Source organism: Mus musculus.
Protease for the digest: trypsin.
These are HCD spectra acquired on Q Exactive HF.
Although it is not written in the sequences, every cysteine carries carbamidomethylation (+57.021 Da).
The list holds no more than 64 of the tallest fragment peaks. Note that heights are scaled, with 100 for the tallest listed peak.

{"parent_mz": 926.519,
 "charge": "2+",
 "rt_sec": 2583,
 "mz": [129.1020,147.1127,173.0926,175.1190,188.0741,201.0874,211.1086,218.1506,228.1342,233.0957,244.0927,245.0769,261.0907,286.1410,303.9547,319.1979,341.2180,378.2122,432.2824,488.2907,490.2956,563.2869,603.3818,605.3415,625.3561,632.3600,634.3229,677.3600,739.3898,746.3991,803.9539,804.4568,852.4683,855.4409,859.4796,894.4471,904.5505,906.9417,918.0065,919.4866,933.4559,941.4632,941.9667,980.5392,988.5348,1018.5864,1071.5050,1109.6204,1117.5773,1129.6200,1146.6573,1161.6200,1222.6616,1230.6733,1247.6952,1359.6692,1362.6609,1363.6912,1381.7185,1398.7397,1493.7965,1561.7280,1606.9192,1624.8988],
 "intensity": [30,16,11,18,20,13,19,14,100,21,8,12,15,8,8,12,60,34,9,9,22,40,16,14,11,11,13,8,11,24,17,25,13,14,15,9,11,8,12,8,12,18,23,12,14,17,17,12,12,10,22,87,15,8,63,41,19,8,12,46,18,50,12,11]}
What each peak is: y1-H2O+ at 129.1020 | y1+ at 147.1127 | b2-NH3+ at 211.1086 | b2+ at 228.1342 | b3+ at 341.2180 | y4+ at 490.2956 | y5+ at 603.3818 | y14-H2O++ at 803.9539 | y14-H2O++ iso1 at 804.4568 | y8+ at 904.5505 | prec-NH3++ at 918.0065 | y9+ at 1018.5864 | y10-NH3+ at 1129.6200 | y12+ at 1398.7397 | y13-H2O+ at 1493.7965 | y14+ at 1624.8988
Proposed sequence: VQLLHS[Formyl]QNTSLINTKK
Posterior probability: 0.85
Other contenders: none
PTMs: formylation on S6; Elemental formula: C80H138N24O26; Explained intensity: 33%; Bonds covered: 8 of 15; Source protein: Myosin, heavy polypeptide 13, skeletal muscle (Myh13, B1AR69); Location: 1717-1732